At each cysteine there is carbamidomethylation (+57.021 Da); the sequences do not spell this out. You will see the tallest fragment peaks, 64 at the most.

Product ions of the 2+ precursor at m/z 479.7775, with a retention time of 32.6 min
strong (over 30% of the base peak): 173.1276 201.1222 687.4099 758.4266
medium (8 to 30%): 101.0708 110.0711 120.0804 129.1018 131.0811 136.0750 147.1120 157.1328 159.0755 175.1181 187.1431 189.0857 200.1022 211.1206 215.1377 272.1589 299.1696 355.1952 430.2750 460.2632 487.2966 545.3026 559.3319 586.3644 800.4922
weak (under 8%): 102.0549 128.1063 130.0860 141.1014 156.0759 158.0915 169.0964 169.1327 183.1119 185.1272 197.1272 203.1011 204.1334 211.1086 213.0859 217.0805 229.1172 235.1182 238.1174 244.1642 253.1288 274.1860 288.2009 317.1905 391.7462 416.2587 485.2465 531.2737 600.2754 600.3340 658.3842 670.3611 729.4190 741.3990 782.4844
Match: TVAQVWVR (confidence 0.99)
Mods: none
Mass error: +0.9 ppm
Intensity explained: 42%
Bonds covered: 6 of 7
Protein match: Aminopeptidase NAALADL1 (LOC116299362, A0A6P8I5P1)
Observed mass: 957.540 Da
Stretches of unproven order: T1-V2
Fragment assignments: 175.1181 = y_1+, 274.1860 = y_2+, 460.2632 = y_3+, 559.3319 = y_4+, 758.4266 = y_6+, 201.1222 = b_2+, 272.1589 = b_3+, 158.0915 = y_1-NH3+, 670.3611 = y_5-NH3+, 741.3990 = y_6-NH3+, 183.1119 = b_2-H2O+, 173.1276 = a_2+, 244.1642 = a_3+, 299.1696 = int(VAQ), 485.2465 = int(AQVW), 101.0708 = Imm-Q

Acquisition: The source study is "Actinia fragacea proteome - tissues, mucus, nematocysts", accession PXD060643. Source species: Actinia fragacea. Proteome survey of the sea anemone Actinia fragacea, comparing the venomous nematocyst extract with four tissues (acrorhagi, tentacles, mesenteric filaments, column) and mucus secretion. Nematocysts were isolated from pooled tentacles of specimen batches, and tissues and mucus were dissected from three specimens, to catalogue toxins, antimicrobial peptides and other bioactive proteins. Conditions of this sample: extract: SDT buffer protein extract, trypsin digest. Digested with trypsin. For these measurements the instrument was Q Exactive HF.